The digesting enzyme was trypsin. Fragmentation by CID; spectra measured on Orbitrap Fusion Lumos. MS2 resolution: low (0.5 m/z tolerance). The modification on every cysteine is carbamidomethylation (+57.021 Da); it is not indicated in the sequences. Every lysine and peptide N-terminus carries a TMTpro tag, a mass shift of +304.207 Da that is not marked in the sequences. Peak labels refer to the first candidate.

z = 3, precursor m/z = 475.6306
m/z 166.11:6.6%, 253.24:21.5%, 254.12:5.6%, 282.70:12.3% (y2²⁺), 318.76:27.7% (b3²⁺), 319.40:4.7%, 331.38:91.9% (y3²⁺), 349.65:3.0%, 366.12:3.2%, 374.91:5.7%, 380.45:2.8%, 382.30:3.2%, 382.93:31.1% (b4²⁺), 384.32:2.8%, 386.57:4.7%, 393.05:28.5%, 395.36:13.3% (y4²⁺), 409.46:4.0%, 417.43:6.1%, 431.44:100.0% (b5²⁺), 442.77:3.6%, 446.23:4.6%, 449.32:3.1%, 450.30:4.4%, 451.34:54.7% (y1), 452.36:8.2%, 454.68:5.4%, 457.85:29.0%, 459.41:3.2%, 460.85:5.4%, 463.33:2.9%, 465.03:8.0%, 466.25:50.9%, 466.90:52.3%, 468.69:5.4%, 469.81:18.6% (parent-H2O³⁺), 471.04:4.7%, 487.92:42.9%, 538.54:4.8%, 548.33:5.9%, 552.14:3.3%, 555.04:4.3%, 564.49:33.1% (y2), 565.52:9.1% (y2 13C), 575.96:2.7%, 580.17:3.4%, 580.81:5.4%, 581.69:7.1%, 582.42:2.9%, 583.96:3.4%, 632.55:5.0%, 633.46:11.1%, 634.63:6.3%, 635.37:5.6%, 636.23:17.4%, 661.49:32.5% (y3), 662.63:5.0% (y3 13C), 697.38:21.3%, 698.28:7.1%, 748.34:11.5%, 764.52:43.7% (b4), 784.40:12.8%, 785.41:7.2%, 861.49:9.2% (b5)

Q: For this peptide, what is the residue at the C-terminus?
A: Lysine, symbol K.

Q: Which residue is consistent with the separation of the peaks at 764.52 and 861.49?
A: Gap of 96.97 observed, consistent with residue mass 97.05 for proline (P).

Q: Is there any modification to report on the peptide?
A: Yes - oxidation on M1.

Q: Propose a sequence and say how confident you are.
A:
#1 M(ox)LAQPLK 99%

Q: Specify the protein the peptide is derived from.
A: Serine hydroxymethyltransferase, cytosolic (SHMT1, P34896), residues 21 to 27.

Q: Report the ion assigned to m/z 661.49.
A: m/z 661.49 is due to y3, that is, the last 3 residues (PLK), charge 1+.

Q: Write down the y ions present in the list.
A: y1, y2, y3 and y4.